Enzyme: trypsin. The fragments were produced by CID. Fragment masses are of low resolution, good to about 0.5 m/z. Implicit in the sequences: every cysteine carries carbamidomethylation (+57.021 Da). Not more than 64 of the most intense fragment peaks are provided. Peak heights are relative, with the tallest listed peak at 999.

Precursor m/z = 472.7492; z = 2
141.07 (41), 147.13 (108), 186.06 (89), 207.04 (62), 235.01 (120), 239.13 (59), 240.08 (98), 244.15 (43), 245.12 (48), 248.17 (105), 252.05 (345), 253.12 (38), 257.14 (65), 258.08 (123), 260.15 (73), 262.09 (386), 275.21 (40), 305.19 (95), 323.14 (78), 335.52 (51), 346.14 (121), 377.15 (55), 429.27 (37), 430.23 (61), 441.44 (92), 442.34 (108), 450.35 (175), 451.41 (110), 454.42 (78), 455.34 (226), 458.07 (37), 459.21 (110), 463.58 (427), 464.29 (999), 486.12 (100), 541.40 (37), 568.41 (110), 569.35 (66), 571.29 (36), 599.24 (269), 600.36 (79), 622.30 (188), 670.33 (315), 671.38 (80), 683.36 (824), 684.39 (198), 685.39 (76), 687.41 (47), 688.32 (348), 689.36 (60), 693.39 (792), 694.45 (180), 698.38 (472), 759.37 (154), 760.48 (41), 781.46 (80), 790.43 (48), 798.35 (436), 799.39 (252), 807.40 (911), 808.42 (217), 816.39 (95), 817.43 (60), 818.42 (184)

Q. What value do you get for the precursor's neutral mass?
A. The calculation (m/z − 1.00728) × 2 returns 943.484 Da.

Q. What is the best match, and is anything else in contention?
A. HNAYLAQK (confidence 0.99)

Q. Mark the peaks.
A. 147.13 (y1); 235.01 (b2-NH3); 252.05 (b2); 257.14 (y2-H2O); 258.08 (y2-NH3); 275.21 (y2); 305.19 (b3-H2O); 323.14 (b3); 346.14 (y3); 459.21 (y4); 463.58 (precursor-H2O 2+); 486.12 (b4); 571.29 (a5); 599.24 (b5); 600.36 (b5 M+1); 622.30 (y5); 670.33 (b6); 671.38 (b6 M+1); 693.39 (y6); 694.45 (y6 M+1); 790.43 (y7-NH3); 798.35 (b7); 799.39 (b7 M+1); 807.40 (y7); 808.42 (y7 M+1)

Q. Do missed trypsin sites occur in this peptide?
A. No site was missed.

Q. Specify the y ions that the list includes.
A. y1, y2, y3, y4, y5, y6 and y7.

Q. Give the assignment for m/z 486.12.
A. Peak m/z 486.12 -> b4: the first 4 residues (HNAY), charge 1+.